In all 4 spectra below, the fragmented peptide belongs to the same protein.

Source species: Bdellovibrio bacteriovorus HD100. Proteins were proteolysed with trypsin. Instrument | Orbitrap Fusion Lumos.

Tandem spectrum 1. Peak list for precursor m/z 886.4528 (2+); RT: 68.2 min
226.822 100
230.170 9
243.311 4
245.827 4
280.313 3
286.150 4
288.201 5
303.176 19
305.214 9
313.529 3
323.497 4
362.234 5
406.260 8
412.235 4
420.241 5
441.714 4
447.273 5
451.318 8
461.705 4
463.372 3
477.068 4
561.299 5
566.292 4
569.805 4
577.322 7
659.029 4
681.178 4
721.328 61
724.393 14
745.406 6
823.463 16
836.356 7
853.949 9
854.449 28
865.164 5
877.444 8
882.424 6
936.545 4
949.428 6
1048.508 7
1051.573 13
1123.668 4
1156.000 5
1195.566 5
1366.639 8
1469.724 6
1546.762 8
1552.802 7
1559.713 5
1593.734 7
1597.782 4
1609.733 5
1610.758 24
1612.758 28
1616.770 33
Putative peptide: [TMTpro]-TGNFVIDSMAEQR [99%]
Peak annotations: y2-NH3 at 286.150 | y2 at 303.176 | whole tag at 305.214 | b1 at 406.260 | b3 at 577.322 | y6 at 721.328 | b4 at 724.393 | b5 at 823.463 | y7 at 836.356 | p-H2O²⁺ at 877.444 | b6 at 936.545 | y9 at 1048.508 | b7 at 1051.573 | y10 at 1195.566 | y12 at 1366.639 | b11 at 1469.724 | b12 at 1597.782

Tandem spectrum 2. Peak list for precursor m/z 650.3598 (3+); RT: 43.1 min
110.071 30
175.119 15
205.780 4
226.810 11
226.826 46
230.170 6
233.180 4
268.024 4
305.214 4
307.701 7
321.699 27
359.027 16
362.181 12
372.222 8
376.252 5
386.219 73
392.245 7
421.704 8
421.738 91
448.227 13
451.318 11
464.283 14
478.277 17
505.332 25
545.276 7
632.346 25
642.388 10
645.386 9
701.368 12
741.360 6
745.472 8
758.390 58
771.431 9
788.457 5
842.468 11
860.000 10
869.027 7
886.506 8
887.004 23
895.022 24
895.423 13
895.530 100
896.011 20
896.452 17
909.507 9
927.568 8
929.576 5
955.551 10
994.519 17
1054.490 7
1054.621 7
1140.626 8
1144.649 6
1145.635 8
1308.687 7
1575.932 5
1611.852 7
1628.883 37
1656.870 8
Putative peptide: [TMTpro]-SLHEALVHGGVANNAR [99%]
Peak annotations: Imm-H at 110.071 | y1 at 175.119 | whole tag at 305.214 | b3²⁺ at 321.699 | b4²⁺ at 386.219 | b1 at 392.245 | b5²⁺ at 421.738 | y9²⁺ at 448.227 | b6²⁺ at 478.277 | b2 at 505.332 | y5 at 545.276 | b3 at 642.388 | y7 at 701.368 | y8-NH3 at 741.360 | y8 at 758.390 | b4 at 771.431 | b5 at 842.468 | b6 at 955.551 | y10 at 994.519 | b7 at 1054.621

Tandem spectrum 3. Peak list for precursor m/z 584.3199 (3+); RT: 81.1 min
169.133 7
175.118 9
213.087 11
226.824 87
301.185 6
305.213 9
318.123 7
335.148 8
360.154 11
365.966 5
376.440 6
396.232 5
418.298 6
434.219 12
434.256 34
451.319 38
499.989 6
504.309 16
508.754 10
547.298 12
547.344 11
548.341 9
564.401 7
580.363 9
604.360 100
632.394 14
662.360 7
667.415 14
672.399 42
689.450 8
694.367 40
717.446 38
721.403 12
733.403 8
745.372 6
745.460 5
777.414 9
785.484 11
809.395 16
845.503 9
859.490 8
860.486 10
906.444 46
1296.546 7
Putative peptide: [TMTpro]-EIGLQPDFLVC[Carbamidomethyl]R [99%]
Peak annotations: y1 at 175.118 | int(PD) at 213.087 | whole tag at 305.213 | y2-NH3 at 318.123 | y2 at 335.148 | int(PDF) at 360.154 | y3 at 434.219 | b1 at 434.256 | y8-H2O²⁺ at 508.754 | y4 at 547.298 | b2 at 547.344 | b3 at 604.360 | a4 at 689.450 | y5 at 694.367 | b4 at 717.446 | y6 at 809.395 | b5 at 845.503 | y7 at 906.444

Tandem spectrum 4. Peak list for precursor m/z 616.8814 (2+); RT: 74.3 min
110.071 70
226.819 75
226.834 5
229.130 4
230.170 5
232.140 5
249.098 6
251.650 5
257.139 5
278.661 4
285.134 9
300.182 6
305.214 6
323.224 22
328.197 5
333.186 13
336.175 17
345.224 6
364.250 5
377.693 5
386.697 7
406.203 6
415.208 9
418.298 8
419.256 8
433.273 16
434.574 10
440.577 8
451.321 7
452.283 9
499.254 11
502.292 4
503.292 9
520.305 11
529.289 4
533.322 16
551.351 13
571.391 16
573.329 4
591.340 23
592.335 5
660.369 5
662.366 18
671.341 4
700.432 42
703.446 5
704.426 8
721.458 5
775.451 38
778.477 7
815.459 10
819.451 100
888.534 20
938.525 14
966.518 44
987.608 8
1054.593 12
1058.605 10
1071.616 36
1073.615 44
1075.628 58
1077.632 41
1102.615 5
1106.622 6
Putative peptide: [TMTpro]-LDELIVAR [99%]
Peak annotations: y2-NH3 at 229.130 | whole tag at 305.214 | y3-NH3 at 328.197 | y3 at 345.224 | b1 at 418.298 | b2 at 533.322 | y5 at 571.391 | b3 at 662.366 | y6 at 700.432 | b4 at 775.451 | y7 at 815.459 | b5 at 888.534 | b6 at 987.608

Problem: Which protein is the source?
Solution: CTP synthase (pyrG, Q6MPP0).

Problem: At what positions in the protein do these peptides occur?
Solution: EIGLQPDFLVCR (200-211), LDELIVAR (256-263), SLHEALVHGGVANNAR (307-322), TGNFVIDSMAEQR (412-424).

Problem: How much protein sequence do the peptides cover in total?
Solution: Sequence coverage: 49/534 residues, 9%.